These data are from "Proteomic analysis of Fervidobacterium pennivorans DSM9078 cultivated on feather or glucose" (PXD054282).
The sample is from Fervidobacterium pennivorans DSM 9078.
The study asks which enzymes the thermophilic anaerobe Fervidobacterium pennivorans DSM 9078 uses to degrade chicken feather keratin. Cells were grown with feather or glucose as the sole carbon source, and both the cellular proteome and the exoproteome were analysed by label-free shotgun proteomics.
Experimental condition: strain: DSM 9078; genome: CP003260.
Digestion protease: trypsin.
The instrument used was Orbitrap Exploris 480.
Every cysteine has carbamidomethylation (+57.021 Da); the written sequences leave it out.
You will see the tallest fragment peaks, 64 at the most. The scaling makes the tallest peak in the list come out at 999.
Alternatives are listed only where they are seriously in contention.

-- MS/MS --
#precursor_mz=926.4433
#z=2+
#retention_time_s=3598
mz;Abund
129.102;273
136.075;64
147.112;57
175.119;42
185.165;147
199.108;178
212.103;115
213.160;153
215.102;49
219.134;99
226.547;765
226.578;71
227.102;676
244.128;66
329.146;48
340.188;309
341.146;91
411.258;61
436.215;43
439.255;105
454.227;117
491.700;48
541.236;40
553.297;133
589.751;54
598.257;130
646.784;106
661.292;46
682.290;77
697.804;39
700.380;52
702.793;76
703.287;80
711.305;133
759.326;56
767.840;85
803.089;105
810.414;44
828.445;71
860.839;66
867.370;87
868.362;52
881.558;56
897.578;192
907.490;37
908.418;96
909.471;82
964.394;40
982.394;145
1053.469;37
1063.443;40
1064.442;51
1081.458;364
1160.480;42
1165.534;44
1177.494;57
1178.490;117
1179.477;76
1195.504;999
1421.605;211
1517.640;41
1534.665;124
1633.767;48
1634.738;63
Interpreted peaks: 136.075 [immonium Y] | 185.165 [int LV-CO] | 199.108 [int PE-CO] | 212.103 [int NP] | 213.160 [int LV] | 215.102 [int DV] | 219.134 [y2] | 227.102 [int PE] | 329.146 [int DVN] | 340.188 [int PEL] | 341.146 [int NPE] | 439.255 [int PELV] | 454.227 [int NPEL] | 491.700 [b8++] | 541.236 [b9++] | 589.751 [b10-NH3++] | 598.257 [b10++] | 646.784 [b11++] | 682.290 [b5] | 702.793 [b12-NH3++] | 711.305 [b12++] | 759.326 [b13-NH3++] | 767.840 [b13++] | 867.370 [b7] | 964.394 [b8-H2O] | 982.394 [b8] | 1053.469 [a9] | 1063.443 [b9-H2O] | 1064.442 [b9-NH3] | 1081.458 [b9] | 1177.494 [b10-H2O] | 1178.490 [b10-NH3] | 1195.504 [b10] | 1421.605 [b12] | 1517.640 [b13-NH3] | 1534.665 [b13] | 1633.767 [b14]
Best match: KYTCEGQDVNPELVIS (99%)
Modified residues: only the fixed ones
Chemical formula: C79H126N20O29S
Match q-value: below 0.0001
Taxon: Fervidobacterium pennivorans
Neutral mass: 1850.872 Da
Peptide ends: one end was not made by the enzyme
Residues the ladder does not order: K1-E5, G6-Q7, I15-S16